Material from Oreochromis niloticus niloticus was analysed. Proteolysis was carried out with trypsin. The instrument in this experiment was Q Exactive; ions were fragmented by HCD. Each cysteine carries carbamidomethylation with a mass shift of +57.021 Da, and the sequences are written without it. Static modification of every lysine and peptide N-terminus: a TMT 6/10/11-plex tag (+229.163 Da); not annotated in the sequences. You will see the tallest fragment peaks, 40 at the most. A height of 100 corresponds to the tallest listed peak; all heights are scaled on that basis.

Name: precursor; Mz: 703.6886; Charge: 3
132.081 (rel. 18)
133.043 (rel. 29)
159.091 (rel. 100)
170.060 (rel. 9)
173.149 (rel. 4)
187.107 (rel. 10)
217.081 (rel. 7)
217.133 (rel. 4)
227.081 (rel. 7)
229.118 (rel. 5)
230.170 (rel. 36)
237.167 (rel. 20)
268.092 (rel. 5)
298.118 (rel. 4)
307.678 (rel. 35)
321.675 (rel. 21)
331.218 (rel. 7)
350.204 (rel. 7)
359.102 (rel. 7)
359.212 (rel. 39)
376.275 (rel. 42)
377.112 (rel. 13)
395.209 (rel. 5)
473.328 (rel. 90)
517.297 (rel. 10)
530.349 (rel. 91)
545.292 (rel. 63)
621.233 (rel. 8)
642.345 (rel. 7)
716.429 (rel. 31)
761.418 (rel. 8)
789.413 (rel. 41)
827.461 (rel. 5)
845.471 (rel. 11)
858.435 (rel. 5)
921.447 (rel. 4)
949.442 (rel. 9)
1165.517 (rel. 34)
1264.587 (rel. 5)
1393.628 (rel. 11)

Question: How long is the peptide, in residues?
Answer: The peptide is 13 residues long.

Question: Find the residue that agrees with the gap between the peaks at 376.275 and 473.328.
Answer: Peak-to-peak difference 97.053; matches proline (P), residue mass 97.053.

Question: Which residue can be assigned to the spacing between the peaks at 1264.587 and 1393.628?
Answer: They sit 129.041 apart, and that matches glutamate (E) (residue mass 129.043).

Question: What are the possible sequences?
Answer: EWPFCTDVEWGPK
Chance of being right: 0.99

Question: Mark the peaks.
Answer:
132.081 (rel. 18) [?]
133.043 (rel. 29) [C(cam) immonium]
159.091 (rel. 100) [W immonium]
170.060 (rel. 9) [?]
173.149 (rel. 4) [?]
187.107 (rel. 10) [?]
217.081 (rel. 7) [int TD]
217.133 (rel. 4) [?]
227.081 (rel. 7) [?]
229.118 (rel. 5) [int VE]
230.170 (rel. 36) [intact tag]
237.167 (rel. 20) [y2^2]
268.092 (rel. 5) [?]
298.118 (rel. 4) [?]
307.678 (rel. 35) [?]
321.675 (rel. 21) [?]
331.218 (rel. 7) [a1]
350.204 (rel. 7) [y4-NH3^2]
359.102 (rel. 7) [int CTD-H2O]
359.212 (rel. 39) [b1]
376.275 (rel. 42) [y1]
377.112 (rel. 13) [int CTD]
395.209 (rel. 5) [?]
473.328 (rel. 90) [y2]
517.297 (rel. 10) [a2]
530.349 (rel. 91) [y3]
545.292 (rel. 63) [b2]
621.233 (rel. 8) [int PFCTD]
642.345 (rel. 7) [b3]
716.429 (rel. 31) [y4]
761.418 (rel. 8) [a4]
789.413 (rel. 41) [b4]
827.461 (rel. 5) [y5-H2O]
845.471 (rel. 11) [y5]
858.435 (rel. 5) [?]
921.447 (rel. 4) [a5]
949.442 (rel. 9) [b5]
1165.517 (rel. 34) [b7]
1264.587 (rel. 5) [b8]
1393.628 (rel. 11) [b9]